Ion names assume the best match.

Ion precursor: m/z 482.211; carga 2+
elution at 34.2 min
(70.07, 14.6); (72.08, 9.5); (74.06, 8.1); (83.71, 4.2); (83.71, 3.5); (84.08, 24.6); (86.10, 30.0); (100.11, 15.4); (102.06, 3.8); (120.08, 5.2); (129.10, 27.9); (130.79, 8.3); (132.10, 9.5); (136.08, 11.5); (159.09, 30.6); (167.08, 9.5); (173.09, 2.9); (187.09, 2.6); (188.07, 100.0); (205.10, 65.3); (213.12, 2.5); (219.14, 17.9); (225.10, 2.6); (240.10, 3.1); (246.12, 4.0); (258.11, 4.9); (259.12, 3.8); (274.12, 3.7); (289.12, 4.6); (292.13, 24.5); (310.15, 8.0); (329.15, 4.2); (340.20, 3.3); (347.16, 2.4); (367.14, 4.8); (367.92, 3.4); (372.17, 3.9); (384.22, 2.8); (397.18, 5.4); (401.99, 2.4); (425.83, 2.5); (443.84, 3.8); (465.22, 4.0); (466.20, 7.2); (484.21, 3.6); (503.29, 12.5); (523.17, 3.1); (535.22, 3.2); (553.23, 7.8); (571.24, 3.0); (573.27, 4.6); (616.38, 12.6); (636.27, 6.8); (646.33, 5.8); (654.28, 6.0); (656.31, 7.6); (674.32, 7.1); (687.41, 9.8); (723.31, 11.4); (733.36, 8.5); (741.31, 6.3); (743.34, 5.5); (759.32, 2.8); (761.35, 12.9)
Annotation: 74.06 imm T, 159.09 imm W, 173.09 b2, 187.09 y1-18, 205.10 y1, 274.12 y2-18, 292.13 y2, 310.15 b3, 397.18 b4, 466.20 b5-18, 484.21 b5, 553.23 b6-18, 571.24 b6, 741.31 b8-18, 759.32 b8
Proposed sequence: ATHSSSTSW
Confidence in the match: 99%
Molecular formula: C40H58N12O16 | Theoretical neutral mass: 962.4094 Da | Matched intensity: 28% | Backbone bonds with an ion: 7 of 8 | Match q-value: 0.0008 | Protein match: Microtubule-actin cross-linking factor 1, isoforms 1/2/3/4/5 (MACF1, Q9UPN3) | Residues the ladder does not order: A1-T2

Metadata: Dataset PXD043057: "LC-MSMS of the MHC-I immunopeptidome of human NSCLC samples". Sample origin: Homo sapiens. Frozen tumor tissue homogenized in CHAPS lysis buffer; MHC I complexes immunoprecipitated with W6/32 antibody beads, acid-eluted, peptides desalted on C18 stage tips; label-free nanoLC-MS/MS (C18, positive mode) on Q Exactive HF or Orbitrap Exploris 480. The sample: material: lung tumor tissue; clinical group: non-small cell lung carcinoma; extract: MHC class I immunoprecipitation (W6/32), eluted peptides. Peptides analyzed as is, no protease digest.